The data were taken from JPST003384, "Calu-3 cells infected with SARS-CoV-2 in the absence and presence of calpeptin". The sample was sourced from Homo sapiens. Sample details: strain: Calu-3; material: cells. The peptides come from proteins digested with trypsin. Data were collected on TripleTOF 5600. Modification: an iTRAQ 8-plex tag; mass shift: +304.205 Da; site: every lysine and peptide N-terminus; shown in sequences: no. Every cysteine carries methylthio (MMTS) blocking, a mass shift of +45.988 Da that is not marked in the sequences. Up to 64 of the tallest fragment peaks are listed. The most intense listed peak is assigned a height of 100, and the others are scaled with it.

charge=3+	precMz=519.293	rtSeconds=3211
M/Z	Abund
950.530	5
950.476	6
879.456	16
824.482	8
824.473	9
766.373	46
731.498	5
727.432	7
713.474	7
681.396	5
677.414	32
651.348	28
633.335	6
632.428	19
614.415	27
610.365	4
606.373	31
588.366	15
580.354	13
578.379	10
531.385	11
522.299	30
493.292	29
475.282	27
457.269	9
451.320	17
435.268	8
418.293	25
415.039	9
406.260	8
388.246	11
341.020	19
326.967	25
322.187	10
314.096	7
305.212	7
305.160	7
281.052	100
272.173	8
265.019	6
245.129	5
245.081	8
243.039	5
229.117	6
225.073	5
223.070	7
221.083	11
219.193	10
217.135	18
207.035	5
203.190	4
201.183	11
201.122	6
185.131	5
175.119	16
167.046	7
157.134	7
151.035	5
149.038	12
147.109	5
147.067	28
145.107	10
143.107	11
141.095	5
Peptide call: TSLALDESLFR
Conf.: firm, 99%
Modifications: only the fixed ones
Calculated monoisotopic mass: 1554.8560 Da
Intensity explained: 37%
Bonds covered: 10 of 10
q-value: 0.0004
Observed mass: 1554.857 Da
Residues whose order the peaks leave open: none
Marked peaks:
m/z 175.119: y1
m/z 305.160: y2-NH3
m/z 305.212: whole tag
m/z 322.187: y2
m/z 406.260: b1
m/z 435.268: y3
m/z 475.282: b2-H2O
m/z 493.292: b2
m/z 522.299: y4
m/z 578.379: a3
m/z 588.366: b3-H2O
m/z 606.373: b3
m/z 633.335: y5-H2O
m/z 651.348: y5
m/z 677.414: b4
m/z 766.373: y6
m/z 879.456: y7